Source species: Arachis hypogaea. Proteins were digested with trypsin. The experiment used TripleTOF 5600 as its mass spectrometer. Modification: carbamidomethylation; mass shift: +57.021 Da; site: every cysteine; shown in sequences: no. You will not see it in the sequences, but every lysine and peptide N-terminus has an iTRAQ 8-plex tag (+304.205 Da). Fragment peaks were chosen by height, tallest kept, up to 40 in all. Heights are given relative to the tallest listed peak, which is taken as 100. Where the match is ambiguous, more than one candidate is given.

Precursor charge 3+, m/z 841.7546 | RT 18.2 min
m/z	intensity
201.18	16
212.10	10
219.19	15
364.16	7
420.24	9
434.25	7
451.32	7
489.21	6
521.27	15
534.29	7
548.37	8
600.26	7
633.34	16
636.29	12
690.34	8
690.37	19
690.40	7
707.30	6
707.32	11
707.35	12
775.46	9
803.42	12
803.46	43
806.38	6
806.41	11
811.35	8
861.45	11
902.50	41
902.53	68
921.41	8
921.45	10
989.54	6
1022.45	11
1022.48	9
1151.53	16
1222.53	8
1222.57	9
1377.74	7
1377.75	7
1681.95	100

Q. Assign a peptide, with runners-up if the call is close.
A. EAQGLVPNSTAETDVADSATSR (prob. 99%)

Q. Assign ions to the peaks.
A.
internal-PN 212.10
b1 434.25
y5 521.27
internal-PNSTAE 600.26
b3 633.34
y6 636.29
b4 690.37
y7 707.32
a5 775.46
b5 803.46
y8 806.41
y16²⁺ 811.35
b6 902.53
y9 921.41
y10 1022.48
y11 1151.53
y12 1222.57

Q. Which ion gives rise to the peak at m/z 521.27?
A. m/z 521.27 is assigned as y5, that is, the last 5 residues (SATSR), charge 1+.